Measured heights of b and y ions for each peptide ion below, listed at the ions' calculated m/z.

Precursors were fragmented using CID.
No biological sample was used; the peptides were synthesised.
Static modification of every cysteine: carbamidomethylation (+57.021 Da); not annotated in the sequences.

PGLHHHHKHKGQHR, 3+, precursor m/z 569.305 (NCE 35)
175.119 625 <y_1>
312.178 156 <y_2>
313.180 312 <y_5²⁺>
381.710 2500 <y_6²⁺>
405.224 781 <b_4>
408.704 938 <b_7²⁺>
445.757 1562 <y_7²⁺>
472.752 10000 <b_8²⁺>
497.258 3906 <y_4>
514.286 2812 <y_8²⁺>
541.281 938 <b_9²⁺>
542.283 2500 <b_5>
582.816 1250 <y_9²⁺>
605.329 781 <b_10²⁺>
625.353 2188 <y_5>
651.345 3906 <y_10²⁺>
679.342 938 <b_6>
697.869 312 <b_12²⁺>
719.875 1875 <y_11²⁺>
762.412 2656 <y_6>
766.398 3281 <b_13²⁺>
776.417 469 <y_12²⁺>
804.928 1094 <y_13²⁺>
816.401 938 <b_7>
890.507 781 <y_7>
944.496 625 <b_8>

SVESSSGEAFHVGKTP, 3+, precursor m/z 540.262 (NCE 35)
187.108 1000 <b_2>
316.150 400 <b_3>
393.219 100 <y_7²⁺>
403.182 200 <b_4>
428.737 300 <y_8²⁺>
490.214 100 <b_5>
493.259 200 <y_9²⁺>
521.769 600 <y_10²⁺>
559.741 200 <b_11²⁺>
565.285 800 <y_11²⁺>
609.275 900 <b_12²⁺>
634.268 200 <b_7>
652.318 2000 <y_13²⁺>
716.839 10000 <y_14²⁺>
752.357 300 <b_15²⁺>

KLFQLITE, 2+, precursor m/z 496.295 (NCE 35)
148.060 600 <y_1>
242.186 200 <b_2>
249.108 5898 <y_2>
362.192 900 <y_3>
372.244 200 <b_6²⁺>
389.255 600 <b_3>
422.768 1801 <b_7²⁺>
475.276 2200 <y_4>
517.313 1000 <b_4>
603.335 600 <y_5>
630.397 1700 <b_5>
743.481 10000 <b_6>
750.403 600 <y_6>
844.529 3201 <b_7>
863.487 200 <y_7>

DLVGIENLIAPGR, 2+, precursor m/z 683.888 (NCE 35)
229.118 300 <b_2>
328.187 400 <b_3>
329.193 8701 <y_3>
385.208 300 <b_4>
400.230 10000 <y_4>
498.292 800 <b_5>
513.314 1700 <y_5>
569.833 1300 <y_11²⁺>
626.398 300 <y_6>
627.335 500 <b_6>
740.441 600 <y_7>
741.378 300 <b_7>
854.462 1400 <b_8>
869.484 1801 <y_8>
967.546 8301 <b_9>
982.568 200 <y_9>
1038.583 9600 <b_10>
1039.589 4700 <y_10>

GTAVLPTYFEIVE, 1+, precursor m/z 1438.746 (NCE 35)
636.324 217 <y_5>
799.387 326 <y_6>
803.430 1522 <b_8>
950.498 1305 <b_9>
997.488 7607 <y_8>
1079.541 5869 <b_10>
1110.572 2827 <y_9>
1192.625 9346 <b_11>
1209.640 435 <y_10>
1280.677 435 <y_11>
1291.693 10000 <b_12>

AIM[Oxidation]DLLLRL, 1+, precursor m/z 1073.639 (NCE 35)
401.287 200 <y_3>
447.191 200 <b_4>
514.371 1000 <y_4>
560.275 400 <b_5>
627.455 10000 <y_5>
673.359 700 <b_6>
742.482 700 <y_6>
786.443 700 <b_7>
889.518 200 <y_7>
942.544 2200 <b_8>

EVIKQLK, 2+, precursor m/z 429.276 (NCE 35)
147.113 3601 <y_1>
229.118 2700 <b_2>
260.197 2000 <y_2>
299.682 200 <b_5²⁺>
315.221 10000 <y_5²⁺>
342.202 1899 <b_3>
356.224 300 <b_6²⁺>
364.755 500 <y_6²⁺>
470.297 400 <b_4>
516.350 300 <y_4>
598.356 3501 <b_5>
629.434 9502 <y_5>
711.440 6499 <b_6>
728.503 300 <y_6>

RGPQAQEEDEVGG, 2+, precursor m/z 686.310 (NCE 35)
232.129 200 <y_3>
439.241 200 <b_4>
506.228 300 <b_9²⁺>
510.278 100 <b_5>
570.749 4199 <b_10²⁺>
605.241 100 <y_6>
620.284 10000 <b_11²⁺>
638.337 500 <b_6>
648.794 3501 <b_12²⁺>
734.284 100 <y_7>
767.379 200 <b_7>
896.422 300 <b_8>
1011.449 200 <b_9>
1140.492 1100 <b_10>